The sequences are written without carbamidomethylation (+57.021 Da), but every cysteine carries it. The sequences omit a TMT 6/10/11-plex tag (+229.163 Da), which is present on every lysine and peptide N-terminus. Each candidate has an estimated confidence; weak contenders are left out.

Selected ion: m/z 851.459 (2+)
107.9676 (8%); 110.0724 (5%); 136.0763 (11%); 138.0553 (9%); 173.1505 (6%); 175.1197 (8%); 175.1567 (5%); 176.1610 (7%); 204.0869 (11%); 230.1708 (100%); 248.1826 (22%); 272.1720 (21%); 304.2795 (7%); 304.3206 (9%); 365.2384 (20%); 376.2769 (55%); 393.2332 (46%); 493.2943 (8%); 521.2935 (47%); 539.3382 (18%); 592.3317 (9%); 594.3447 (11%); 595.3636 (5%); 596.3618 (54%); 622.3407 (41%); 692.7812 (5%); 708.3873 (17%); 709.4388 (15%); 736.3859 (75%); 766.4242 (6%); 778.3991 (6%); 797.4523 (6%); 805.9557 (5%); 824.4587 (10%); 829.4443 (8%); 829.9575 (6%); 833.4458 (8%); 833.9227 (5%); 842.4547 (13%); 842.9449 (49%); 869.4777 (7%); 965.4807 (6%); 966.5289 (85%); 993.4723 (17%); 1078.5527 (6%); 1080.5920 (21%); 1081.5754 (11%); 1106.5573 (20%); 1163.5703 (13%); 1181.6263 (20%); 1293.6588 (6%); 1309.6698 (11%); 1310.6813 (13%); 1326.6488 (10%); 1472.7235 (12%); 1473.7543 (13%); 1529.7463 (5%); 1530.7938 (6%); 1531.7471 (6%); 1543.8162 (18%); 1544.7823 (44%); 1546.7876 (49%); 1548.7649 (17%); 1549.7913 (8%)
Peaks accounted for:
* 376.2769 = y1
* 539.3382 = y2
* 596.3618 = y3
* 709.4388 = y4
* 869.4777 = y5
* 966.5289 = y6
* 1080.5920 = y7
* 1181.6263 = y8
* 1309.6698 = y9
* 393.2332 = b1
* 521.2935 = b2
* 622.3407 = b3
* 736.3859 = b4
* 833.4458 = b5
* 993.4723 = b6
* 1106.5573 = b7
* 1163.5703 = b8
* 1326.6488 = b9
* 365.2384 = a1
* 493.2943 = a2
* 594.3447 = a3
* 708.3873 = a4
* 1078.5527 = a7
* 842.4547 = p-H2O++
* 842.9449 = p-NH3++
* 136.0763 = imm Y
* 230.1708 = cleaved tag
* 1310.6813 = y9 13C
Proposed peptide: YQTNPCIGYK, 0.99
Mods: only the fixed ones; Formula: C71[13C]8H122N16[15N]2O21S; Calculated monoisotopic mass: 1700.8962 Da; Cleavages seen: 9 of 9; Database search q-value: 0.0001; Precursor neutral mass: 1700.903 Da; Residues whose order the peaks leave open: none

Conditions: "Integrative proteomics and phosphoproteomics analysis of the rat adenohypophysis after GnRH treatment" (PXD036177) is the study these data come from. Organism(s): Rattus norvegicus. Recorded for this sample: material: adenohypophysis; multiplexed conditions: negative control and GnRH (gonadorelin) treated. Digestion was done with trypsin. Instrument: Q Exactive HF (fragmentation by HCD).